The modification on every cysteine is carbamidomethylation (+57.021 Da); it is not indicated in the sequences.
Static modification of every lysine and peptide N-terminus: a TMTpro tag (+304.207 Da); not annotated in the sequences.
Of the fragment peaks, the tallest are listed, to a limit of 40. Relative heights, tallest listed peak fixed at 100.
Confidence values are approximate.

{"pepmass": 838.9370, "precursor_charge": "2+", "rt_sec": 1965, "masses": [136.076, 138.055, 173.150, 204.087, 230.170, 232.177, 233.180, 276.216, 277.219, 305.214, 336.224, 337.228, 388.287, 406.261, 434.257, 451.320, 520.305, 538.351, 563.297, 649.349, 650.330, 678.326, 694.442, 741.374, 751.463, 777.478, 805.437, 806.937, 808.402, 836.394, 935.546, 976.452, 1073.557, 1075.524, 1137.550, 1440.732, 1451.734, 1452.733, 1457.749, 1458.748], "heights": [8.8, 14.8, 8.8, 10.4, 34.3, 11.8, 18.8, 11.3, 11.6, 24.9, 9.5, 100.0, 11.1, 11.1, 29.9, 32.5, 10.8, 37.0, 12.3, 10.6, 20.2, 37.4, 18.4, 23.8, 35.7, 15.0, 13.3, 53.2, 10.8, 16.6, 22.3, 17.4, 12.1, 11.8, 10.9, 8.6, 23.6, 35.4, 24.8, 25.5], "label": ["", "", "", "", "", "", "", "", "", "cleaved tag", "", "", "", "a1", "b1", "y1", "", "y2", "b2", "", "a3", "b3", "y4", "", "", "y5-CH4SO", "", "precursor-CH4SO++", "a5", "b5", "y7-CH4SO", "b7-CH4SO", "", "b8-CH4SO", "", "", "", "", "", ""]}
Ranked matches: {"EEN[+0.9840]GTM[+15.9949]GVSK": "secure"}
PTMs: deamidation on N3 and oxidation on M6
Monoisotopic mass: 1675.8584 Da
Matched intensity: 43%
Backbone bonds with an ion: 7 of 9
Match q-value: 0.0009
Organism: Homo sapiens
Observed mass: 1675.859 Da

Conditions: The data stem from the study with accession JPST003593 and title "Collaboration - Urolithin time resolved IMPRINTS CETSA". This one is from Homo sapiens. The sample: strain: HEK293; material: cells; fraction: 2. The peptides come from proteins digested with trypsin. Instrument: Q Exactive; fragmentation: HCD.